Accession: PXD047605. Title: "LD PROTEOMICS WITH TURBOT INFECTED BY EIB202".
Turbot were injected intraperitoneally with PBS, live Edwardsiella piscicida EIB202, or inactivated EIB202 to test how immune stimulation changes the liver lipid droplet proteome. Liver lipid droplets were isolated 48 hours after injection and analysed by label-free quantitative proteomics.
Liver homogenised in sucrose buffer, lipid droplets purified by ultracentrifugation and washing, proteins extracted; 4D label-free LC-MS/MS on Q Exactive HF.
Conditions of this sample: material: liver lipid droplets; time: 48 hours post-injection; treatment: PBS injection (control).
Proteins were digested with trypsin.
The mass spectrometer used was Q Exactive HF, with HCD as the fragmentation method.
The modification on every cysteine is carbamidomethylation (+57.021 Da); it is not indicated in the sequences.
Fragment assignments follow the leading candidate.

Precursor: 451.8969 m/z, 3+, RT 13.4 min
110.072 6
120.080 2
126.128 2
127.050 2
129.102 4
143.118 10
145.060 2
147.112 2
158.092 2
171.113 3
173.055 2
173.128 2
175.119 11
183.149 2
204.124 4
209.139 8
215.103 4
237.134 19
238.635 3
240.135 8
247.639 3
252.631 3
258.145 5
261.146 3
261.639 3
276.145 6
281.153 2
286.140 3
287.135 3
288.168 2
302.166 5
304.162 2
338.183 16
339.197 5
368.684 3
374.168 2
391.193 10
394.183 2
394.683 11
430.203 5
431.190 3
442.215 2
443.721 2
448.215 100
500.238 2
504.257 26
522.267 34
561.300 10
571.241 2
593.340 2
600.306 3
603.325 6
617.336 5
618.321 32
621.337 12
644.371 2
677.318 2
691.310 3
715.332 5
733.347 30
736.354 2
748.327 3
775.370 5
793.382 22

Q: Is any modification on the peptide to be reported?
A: No modifications to list.

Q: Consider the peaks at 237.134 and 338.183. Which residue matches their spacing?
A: gap=101.049; residue=threonine (T); residue mass=101.048

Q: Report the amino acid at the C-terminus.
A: The residue is arginine (R).

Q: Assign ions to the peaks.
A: y1 = 175.119, y2 = 304.162, y3 = 391.193, y4 = 448.215, y5 = 561.300, y5++ = 281.153, y6 = 618.321, y7 = 733.347, b2 = 237.134, b3 = 338.183, b5 = 522.267, b5++ = 261.639, b6 = 621.337, b7++ = 368.684, b8 = 793.382, y1-NH3 = 158.092, y2-NH3 = 287.135, y3-NH3 = 374.168, y4-H2O = 430.203, y4-NH3 = 431.190, y6-H2O = 600.306, y7-H2O = 715.332, y10-NH3++ = 500.238, b5-H2O = 504.257, b5-H2O++ = 252.631, b6-H2O = 603.325, b6-H2O++ = 302.166, b8-H2O = 775.370, a2 = 209.139, a6 = 593.340, internal-GS-H2O = 127.050, internal-GL-CO = 143.118, internal-GS = 145.060, internal-GL = 171.113, internal-DG = 173.055, internal-VD = 215.103, internal-LGS-H2O = 240.135, internal-LGS = 258.145, internal-TPS = 286.140, imm H = 110.072

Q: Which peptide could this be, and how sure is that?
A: HVTPSVDGLGSER, very high, 99%

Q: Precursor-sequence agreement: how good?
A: Computed m/z 451.8968, giving +0.3 ppm error.

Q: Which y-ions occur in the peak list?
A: y1, y2, y3, y4, y5, y6 and y7.

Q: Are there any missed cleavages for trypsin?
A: No.

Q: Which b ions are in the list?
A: b2, b3, b5, b6, b7 and b8.